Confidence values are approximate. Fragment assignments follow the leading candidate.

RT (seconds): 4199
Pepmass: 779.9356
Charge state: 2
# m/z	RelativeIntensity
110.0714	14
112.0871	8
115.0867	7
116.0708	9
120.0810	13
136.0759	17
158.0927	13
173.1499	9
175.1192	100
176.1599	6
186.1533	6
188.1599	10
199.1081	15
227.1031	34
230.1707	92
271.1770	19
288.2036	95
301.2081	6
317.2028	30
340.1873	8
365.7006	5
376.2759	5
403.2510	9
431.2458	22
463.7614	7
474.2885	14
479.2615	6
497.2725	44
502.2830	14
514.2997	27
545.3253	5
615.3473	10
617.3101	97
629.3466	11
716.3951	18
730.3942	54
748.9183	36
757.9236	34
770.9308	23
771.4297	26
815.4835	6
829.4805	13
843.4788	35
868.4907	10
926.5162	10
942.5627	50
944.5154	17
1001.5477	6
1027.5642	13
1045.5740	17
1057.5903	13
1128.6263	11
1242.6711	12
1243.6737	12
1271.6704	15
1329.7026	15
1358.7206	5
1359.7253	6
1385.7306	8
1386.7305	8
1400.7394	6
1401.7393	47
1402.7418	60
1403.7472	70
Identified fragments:
112.0871	imm. R-17
158.0927	y1-17
175.1192	y1
199.1081	TP internal
227.1031	PE internal
230.1707	intact tag
271.1770	y2-17
288.2036	y2
317.2028	b1
340.1873	PEL internal
403.2510	a2
431.2458	b2
474.2885	a3
497.2725	y4-17
502.2830	b3
514.2997	y4
615.3473	y5
617.3101	b4
716.3951	y6
730.3942	b5
770.9308	p-18^2+
771.4297	p-17^2+
815.4835	a6
829.4805	y7
843.4788	b6
926.5162	b7-18
942.5627	y8
1027.5642	b8-18
1045.5740	b8
1057.5903	y9
1128.6263	y10
1242.6711	y11
1243.6737	a10
1271.6704	b10
Peptide call: [TMT6plex]-SNADLLTTPELR
Match probability: 99%
Elemental formula: C64[13C]4H116N17[15N]O23
Matched intensity: 68%
Cleavages seen: 10 of 11

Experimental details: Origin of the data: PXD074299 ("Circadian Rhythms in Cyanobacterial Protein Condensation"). The analysed material came from Synechococcus elongatus PCC 7942 = FACHB-805. Proteolysis: trypsin. The mass spectrometer used was Orbitrap Fusion Lumos, with HCD as the fragmentation method.